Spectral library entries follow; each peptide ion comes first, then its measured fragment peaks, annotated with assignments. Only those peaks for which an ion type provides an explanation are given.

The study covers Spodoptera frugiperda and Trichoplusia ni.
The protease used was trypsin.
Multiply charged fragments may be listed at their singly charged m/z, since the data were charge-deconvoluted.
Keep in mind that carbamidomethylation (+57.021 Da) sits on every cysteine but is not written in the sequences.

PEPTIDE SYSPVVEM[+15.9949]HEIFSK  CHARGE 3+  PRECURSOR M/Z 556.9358
110.072 (39) imm(H)
120.081 (44) imm(F)
129.102 (48) y1-H2O
130.086 (22) y1-NH3
136.076 (55) imm(Y)
147.113 (33) y1
216.133 (5) y2-H2O
223.108 (100) a2
234.145 (17) y2
251.103 (24) b2
284.161 (12) int(SPV)
338.137 (4) b3
381.214 (10) y3
494.304 (5) y4
760.400 (4) y6
Probability: 0.99